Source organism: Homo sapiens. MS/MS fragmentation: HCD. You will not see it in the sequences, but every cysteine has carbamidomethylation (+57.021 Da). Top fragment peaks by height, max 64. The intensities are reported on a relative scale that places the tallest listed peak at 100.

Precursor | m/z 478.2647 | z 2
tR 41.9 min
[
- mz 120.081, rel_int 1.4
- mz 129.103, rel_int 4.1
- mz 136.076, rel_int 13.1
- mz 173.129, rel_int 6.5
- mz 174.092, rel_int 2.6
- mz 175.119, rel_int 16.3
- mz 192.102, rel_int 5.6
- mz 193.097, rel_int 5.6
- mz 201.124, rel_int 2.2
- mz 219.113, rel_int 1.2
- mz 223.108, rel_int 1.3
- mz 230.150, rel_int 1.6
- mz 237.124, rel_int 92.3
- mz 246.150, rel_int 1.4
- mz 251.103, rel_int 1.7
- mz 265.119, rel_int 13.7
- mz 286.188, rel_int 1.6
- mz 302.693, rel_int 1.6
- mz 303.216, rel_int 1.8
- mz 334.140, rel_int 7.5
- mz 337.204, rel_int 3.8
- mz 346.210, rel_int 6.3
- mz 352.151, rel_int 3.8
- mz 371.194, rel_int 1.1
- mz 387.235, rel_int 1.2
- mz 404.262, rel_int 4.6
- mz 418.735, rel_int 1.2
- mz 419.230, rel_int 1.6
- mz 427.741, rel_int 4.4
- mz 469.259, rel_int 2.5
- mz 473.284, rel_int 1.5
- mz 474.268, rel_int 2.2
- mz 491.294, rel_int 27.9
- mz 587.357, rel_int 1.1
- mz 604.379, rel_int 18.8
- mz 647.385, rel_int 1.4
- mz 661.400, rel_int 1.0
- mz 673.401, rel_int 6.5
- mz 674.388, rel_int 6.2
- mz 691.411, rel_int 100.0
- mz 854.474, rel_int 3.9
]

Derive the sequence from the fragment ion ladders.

The precursor is at m/z 478.2647, its charge is 2+, and its neutral mass is 954.515 Da.

The y series goes from the C-terminus, and its starting value is water plus a proton (19.018):
y1 175.119: +156.101 = R
y2 303.216: +128.097 = K
y3 404.262: +101.046 = T
y4 491.294: +87.032 = S
y5 604.379: +113.085 = L/I
y6 691.411: +87.032 = S
y7 854.474: +163.063 = Y
Remaining mass between the last y ion and MH+: 101.05 = T

b-ion series, N-terminus onward, starting at 1.007 (a proton):
b2 265.119: +264.112 = a gap that fits T + Y (order open)
b3 352.151: +87.032 = S

The matching peptide is TYSLSTKR; 954.513 Da is its calculated mass. The steps do not tell L from I, so the letters chosen there are not shown by the ladders.

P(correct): 99%
Annotated peaks:
175.119	y1
303.216	y2
404.262	y3
491.294	y4
246.150	y4 2+
604.379	y5
302.693	y5 2+
691.411	y6
346.210	y6 2+
854.474	y7
427.741	y7 2+
265.119	b2
352.151	b3
286.188	y2-NH3
387.235	y3-NH3
473.284	y4-H2O
474.268	y4-NH3
587.357	y5-NH3
673.401	y6-H2O
674.388	y6-NH3
337.204	y6-H2O 2+
418.735	y7-H2O 2+
419.230	y7-NH3 2+
334.140	b3-H2O
237.124	a2
469.259	precursor-H2O 2+
173.129	int SL-CO
201.124	int SL
223.108	int YS-CO
230.150	int TK
251.103	int YS
136.076	imm. Y